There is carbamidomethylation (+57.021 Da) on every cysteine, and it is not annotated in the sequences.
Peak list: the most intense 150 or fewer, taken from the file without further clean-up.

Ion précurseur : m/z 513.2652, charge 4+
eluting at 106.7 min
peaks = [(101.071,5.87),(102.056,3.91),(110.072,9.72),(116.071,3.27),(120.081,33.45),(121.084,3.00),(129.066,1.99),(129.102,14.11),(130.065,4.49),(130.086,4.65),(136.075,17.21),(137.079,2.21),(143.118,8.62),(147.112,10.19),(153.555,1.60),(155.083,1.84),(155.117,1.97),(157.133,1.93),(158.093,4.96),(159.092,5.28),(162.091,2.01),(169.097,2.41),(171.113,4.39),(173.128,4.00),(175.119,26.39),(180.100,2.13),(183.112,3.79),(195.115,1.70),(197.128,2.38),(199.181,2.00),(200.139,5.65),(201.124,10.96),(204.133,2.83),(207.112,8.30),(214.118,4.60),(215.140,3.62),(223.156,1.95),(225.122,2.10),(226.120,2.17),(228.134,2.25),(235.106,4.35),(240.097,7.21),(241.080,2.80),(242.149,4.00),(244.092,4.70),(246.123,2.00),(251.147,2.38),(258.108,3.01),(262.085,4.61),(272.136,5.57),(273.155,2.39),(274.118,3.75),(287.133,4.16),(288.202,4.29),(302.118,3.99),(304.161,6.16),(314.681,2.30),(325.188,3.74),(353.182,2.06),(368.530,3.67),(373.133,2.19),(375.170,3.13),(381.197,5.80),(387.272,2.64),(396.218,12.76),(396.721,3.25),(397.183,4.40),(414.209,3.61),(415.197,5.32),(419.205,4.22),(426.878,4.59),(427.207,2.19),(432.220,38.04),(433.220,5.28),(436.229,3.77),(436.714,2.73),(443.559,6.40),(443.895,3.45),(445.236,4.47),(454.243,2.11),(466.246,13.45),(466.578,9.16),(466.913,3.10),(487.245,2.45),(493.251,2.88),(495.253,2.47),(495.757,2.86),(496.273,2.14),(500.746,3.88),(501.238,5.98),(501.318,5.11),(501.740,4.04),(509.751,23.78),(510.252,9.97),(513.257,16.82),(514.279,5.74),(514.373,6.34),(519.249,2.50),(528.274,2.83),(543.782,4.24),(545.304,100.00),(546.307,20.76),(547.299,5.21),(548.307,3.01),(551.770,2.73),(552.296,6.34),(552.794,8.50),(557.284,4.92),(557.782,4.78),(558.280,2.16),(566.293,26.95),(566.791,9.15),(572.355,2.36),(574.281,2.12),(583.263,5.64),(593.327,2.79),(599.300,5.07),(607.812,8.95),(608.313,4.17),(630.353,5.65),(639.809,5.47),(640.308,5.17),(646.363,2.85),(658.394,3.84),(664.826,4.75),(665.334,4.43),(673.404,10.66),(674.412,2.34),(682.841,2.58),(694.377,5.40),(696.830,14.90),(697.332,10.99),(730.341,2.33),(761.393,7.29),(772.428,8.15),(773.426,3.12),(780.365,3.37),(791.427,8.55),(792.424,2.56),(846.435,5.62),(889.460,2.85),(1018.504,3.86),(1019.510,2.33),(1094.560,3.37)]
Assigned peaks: immonium Q (101.071), immonium E (102.056), immonium F (120.081), immonium F 13C (121.084), y1-NH3 (158.093), y1 (175.119), NI-CO internal (200.139), NI internal (228.134), QE-H2O internal (240.097), IQ internal (242.149), DQ internal (244.092), QE internal (258.108), M(+15.99)N internal (262.085), b2 (272.136), y4++ (273.155), y2-NH3 (287.133), y2 (304.161), b5-H2O++ (314.681), DQE internal (373.133), IM(+15.99)N internal (375.170), b6++ (381.197), y3-H2O (414.209), y3-NH3 (415.197), b3 (419.205), b10+++ (426.878), y3 (432.220), y3 13C (433.220), b7-H2O++ (436.229), b7-NH3++ (436.714), b7++ (445.236), b8-H2O++ (500.746), b8-NH3++ (501.238), b8-NH3++ 13C (501.740), b8++ (509.751), b8++ 13C (510.252), y4-NH3 (528.274), y4 (545.304), y4 13C (546.307), b4 (547.299), b4 13C (548.307), b9-H2O++ (557.284), b9-H2O++ 13C (557.782), b9-H2O++ 13C2 (558.280), b9++ (566.293), b9++ 13C (566.791), b10++ (639.809), b10++ 13C (640.308), b5 (646.363), y5 (658.394), b11++ (696.830), b11++ 13C (697.332), b6 (761.393), y6 (772.428), y6 13C (773.426), b7 (889.460), b8 (1018.504), b8 13C (1019.510)
Sequence: RDFKVDQEIM(+15.99)NIIQER
Conf.: firm
Modifications: oxidation on M10
Elemental formula: C87H144N26O29S
Monoisotopic mass: 2049.0313 Da
Error: +0.2 ppm
Explained intensity: 55%
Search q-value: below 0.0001

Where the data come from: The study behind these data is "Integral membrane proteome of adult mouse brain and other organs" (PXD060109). This sample is of Mus musculus origin. Recorded for this sample: genotype: wild type; material: kidney; extract: integral membrane fraction (carbonate-extracted); time: adult. Proteins were subjected to digestion with trypsin.